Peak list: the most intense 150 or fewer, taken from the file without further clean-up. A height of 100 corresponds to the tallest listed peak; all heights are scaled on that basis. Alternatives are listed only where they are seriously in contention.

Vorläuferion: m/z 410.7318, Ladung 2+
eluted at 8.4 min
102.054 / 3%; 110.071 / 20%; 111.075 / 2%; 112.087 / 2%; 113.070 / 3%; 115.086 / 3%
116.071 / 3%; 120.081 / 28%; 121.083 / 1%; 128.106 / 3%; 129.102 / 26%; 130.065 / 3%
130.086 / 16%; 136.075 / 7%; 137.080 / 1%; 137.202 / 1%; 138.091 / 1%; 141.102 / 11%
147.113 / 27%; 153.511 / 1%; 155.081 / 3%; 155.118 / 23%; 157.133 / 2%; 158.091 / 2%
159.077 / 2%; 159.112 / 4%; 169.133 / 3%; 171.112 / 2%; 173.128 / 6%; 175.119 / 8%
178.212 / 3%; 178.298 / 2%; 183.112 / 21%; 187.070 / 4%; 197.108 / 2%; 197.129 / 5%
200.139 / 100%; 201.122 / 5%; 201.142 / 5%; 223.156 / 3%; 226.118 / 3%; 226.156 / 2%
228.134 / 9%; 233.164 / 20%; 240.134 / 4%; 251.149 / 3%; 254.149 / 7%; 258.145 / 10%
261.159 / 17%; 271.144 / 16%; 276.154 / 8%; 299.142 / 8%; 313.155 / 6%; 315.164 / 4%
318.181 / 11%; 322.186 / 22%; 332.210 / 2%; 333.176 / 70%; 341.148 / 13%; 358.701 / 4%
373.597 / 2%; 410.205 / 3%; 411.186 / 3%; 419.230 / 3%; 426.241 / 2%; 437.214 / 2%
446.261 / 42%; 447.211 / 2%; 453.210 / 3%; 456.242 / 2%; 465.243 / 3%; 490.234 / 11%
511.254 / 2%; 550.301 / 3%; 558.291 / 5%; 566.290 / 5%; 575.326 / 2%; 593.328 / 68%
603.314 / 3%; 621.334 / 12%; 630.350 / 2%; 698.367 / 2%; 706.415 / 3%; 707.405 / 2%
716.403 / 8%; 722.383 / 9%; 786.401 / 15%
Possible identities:
  NIFLGEK - confident
Formula: C38H61N9O11
Share of listed intensity explained: 58%
Cleavages seen: 6 of 6
Fragment annotation:
immonium E	102.054
immonium F	120.081
immonium F 13C	121.083
y1-18	129.102
y1-17	130.086
y1	147.113
GE-28 internal	159.077
LG internal	171.112
GE internal	187.070
a2	200.139
a2 13C	201.142
b2	228.134
IF-28 internal	233.164
y2-18	258.145
IF internal	261.159
y2	276.154
y3-18	315.164
FLG internal	318.181
y3	333.176
y4	446.261
y5	593.328
y6	706.415

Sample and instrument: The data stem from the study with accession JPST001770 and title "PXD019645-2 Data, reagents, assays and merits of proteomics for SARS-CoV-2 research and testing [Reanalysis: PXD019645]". Proteolytic enzyme: trypsin. Mass spectrometer: Orbitrap Fusion Lumos.